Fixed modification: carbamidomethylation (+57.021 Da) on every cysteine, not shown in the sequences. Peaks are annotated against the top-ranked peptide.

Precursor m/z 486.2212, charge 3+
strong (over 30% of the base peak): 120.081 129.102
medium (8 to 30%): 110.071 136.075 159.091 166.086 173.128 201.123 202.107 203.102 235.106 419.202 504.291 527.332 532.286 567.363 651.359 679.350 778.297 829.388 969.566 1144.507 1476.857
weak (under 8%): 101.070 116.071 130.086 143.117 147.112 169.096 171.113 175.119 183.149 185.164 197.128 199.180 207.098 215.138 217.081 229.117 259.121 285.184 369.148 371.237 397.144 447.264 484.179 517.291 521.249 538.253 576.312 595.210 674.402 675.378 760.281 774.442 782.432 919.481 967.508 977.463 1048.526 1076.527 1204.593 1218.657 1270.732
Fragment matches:
y1+: 166.086
y7+: 778.297
b3+: 419.202
b4+: 532.286
b5+: 679.350
b9++: 538.253
y7-H2O+: 760.281
b10-H2O+: 1144.507
a4+: 504.291
a5+: 651.359
SDGH internal: 397.144
imm(H): 110.071
imm(F): 120.081
Leading candidate: FRDLFSDGHSEF, probability 0.90
Modified residues: none
Chemical formula: C66H89N17O21
Calculated monoisotopic mass: 1455.6419 Da
Error: -0.1 ppm
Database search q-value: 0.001
Residues whose order the peaks leave open: F1-D3, S6-H9, S10-E11

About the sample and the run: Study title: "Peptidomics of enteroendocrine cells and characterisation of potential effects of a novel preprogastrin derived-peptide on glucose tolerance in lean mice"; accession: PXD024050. Source species: Mus musculus. The analysis was done without digesting the sample with a protease. The experiment used Q Exactive as its mass spectrometer.